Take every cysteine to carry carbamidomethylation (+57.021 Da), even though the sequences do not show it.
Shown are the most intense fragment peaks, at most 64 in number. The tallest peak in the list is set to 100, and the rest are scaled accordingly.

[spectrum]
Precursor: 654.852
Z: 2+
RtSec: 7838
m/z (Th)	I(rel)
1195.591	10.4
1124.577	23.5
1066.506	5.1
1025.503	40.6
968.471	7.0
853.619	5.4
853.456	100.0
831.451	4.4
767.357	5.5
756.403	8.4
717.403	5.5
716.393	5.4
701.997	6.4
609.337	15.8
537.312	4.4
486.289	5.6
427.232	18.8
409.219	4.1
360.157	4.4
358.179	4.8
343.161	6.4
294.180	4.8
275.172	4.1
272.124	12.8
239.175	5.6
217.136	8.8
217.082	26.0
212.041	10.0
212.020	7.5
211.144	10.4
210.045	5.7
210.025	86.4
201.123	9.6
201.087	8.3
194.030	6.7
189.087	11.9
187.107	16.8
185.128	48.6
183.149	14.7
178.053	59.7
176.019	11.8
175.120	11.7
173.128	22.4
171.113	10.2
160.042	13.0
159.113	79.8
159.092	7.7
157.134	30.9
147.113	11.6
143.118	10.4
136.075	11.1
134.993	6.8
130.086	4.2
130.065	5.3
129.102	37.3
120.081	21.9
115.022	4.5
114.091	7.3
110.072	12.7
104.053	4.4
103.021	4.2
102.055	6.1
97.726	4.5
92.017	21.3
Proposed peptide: IAVGDPFSLSFR 0.99
Theoretical neutral mass: 1307.6874 Da | Matched intensity: 34% | Backbone bonds with an ion: 7 of 11 | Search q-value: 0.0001 | Protein match: Stretchin-Mlck, isoform U (Strn-Mlck, A0A0B4KG35) | Location: 6109-6120 | Organism: Drosophila melanogaster | Neutral mass: 1307.689 Da | Residues whose order the peaks leave open: I1-A2, G4-D5, S8-L9, S10-F11
Peak annotations:
mz,ion
120.081,imm(F)
157.134,a2
175.120,y1
185.128,b2
272.124,int(VGD)
343.161,int(AVGD)
360.157,int(DPF)
409.219,y3
427.232,y7(2+)
609.337,y5
756.403,y6
853.456,y7
1025.503,y9
1124.577,y10

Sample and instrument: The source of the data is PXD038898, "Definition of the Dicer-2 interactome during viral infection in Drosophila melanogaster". Derived from Drosophila melanogaster. Proteolysis was carried out with trypsin. Data were collected on Q Exactive.